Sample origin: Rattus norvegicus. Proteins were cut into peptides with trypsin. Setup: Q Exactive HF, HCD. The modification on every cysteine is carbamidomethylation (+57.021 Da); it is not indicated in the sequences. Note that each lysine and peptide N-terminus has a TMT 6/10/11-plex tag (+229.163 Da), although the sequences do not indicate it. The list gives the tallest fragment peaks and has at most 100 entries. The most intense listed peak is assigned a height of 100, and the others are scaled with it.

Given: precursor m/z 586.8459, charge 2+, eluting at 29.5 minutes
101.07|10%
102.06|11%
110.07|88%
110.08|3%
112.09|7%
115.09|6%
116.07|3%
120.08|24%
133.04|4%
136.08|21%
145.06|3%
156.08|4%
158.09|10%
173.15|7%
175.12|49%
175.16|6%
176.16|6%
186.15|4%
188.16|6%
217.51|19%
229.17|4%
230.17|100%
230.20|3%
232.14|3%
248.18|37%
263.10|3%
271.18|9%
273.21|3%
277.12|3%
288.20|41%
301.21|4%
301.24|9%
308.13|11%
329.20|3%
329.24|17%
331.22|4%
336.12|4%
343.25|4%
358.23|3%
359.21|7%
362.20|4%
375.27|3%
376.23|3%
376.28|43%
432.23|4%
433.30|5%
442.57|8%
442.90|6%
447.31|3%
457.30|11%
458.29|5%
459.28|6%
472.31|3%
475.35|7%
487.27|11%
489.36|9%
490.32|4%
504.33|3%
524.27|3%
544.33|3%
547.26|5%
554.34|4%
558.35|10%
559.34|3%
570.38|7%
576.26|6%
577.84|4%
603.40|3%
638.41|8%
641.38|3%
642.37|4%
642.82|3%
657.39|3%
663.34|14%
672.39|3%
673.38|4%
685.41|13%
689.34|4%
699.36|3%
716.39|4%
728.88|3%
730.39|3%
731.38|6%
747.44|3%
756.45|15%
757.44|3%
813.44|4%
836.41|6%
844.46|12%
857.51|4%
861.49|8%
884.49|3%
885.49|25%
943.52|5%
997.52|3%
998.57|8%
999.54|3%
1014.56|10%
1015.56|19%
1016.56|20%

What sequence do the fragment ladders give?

Precursor record: m/z 586.8459 | charge 2+ | neutral mass 1171.677 Da.

y series, C-terminal end first, starting from the mass of water plus a proton (19.018):
y1 175.12: +156.10 = R
y2 288.20: +113.08 = L/I
y? 716.39: +428.19 = a gap, not read here
y? 844.46: +128.07 = Q
Last y ion to MH+: 328.22 = V with the terminal +229.16

b-ion series, N-terminus onward, starting at 1.007 (a proton):
b1 329.24: +328.23 = V with the terminal +229.16
b2 457.30: +128.06 = Q
b4 685.41: +228.11 = tentatively D + L/I, or E + V, or M + P, order unknown
b5 756.45: +71.04 = A
b6 885.49: +129.04 = E
b7 998.57: +113.08 = L/I
Subtracting water and the last b ion from MH+: 156.10 = R

Result: VQ(228.11 Da)AELR, incomplete where a mass is shown. Any L could be I.

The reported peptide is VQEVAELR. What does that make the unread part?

228.11 = EV (calculated 228.111)
Its calculated mass is 1171.676 Da, and the precursor gives 1171.677.

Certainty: good, 95%
Peak annotations: y1 = 175.12, y2 = 288.20, y6 = 716.39, y7 = 844.46, b1 = 329.24, b2 = 457.30, b4 = 685.41, b5 = 756.45, b6 = 885.49, b7 = 998.57, y1-NH3 = 158.09, y2-NH3 = 271.18, y6-NH3 = 699.36, a1 = 301.24, a3 = 558.35, prec-H2O^2 = 577.84, immonium Q = 101.07, immonium E = 102.06, immonium R-NH3 = 112.09, whole tag = 230.17